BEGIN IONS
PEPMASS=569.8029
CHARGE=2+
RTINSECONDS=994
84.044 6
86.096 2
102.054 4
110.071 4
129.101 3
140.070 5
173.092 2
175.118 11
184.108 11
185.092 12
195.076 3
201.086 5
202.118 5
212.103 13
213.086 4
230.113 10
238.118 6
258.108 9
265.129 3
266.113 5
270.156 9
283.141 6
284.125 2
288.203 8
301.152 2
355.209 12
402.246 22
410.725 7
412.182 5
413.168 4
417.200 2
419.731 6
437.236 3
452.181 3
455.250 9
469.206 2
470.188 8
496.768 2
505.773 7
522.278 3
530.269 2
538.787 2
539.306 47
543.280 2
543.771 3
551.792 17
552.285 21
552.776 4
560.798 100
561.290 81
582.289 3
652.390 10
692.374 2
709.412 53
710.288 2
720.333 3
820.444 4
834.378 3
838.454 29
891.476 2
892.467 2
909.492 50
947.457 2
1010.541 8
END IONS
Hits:
#1 QTAEGLHNLR [confident]
Mass error: +1.9 ppm; Backbone bonds with an ion: 9 of 9; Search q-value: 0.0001; Source protein: Photosynthetic NDH subunit of lumenal location 2 (KIW84_023471, A0A9D4YFL2); Position in protein: 115-124; Observed mass: 1137.591 Da; Order not fixed by the main ion series: none
Fragment annotation: 175.118 -> y_1+ +R, 288.203 -> y_2+ +L, 402.246 -> y_3+ +N, 539.306 -> y_4+ +H, 652.390 -> y_5+ +L, 709.412 -> y_6+ +G, 355.209 -> y_6++, 838.454 -> y_7+ +E, 419.731 -> y_7++, 909.492 -> y_8+ +A, 455.250 -> y_8++, 1010.541 -> y_9+ +T, 505.773 -> y_9++, 230.113 -> b_2+ +QT, 301.152 -> b_3+ +A, 522.278 -> y_4-NH3+, 820.444 -> y_7-H2O+, 410.725 -> y_7-H2O++, 891.476 -> y_8-H2O+, 892.467 -> y_8-NH3+, 496.768 -> y_9-H2O++, 212.103 -> b_2-H2O+, 213.086 -> b_2-NH3+, 283.141 -> b_3-H2O+, 284.125 -> b_3-NH3+, 412.182 -> b_4-H2O+, 413.168 -> b_4-NH3+, 469.206 -> b_5-H2O+, 470.188 -> b_5-NH3+, 582.289 -> b_6-H2O+, 720.333 -> b_7-NH3+, 834.378 -> b_8-NH3+, 417.200 -> b_8-H2O++, 947.457 -> b_9-NH3+, 202.118 -> a_2+, 560.798 -> parent-H2O++, 561.290 -> parent-NH3++, 173.092 -> internal TA, 201.086 -> internal AE, 258.108 -> internal AEG, 84.044 -> imm. E-H2O, 86.096 -> imm. L/I, 102.054 -> imm. E, 110.071 -> imm. H

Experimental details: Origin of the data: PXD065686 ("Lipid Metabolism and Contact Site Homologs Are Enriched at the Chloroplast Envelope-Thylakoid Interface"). The sample was sourced from Lathyrus oleraceus. Proteins were proteolysed with trypsin. Acquisition was done on Orbitrap Eclipse.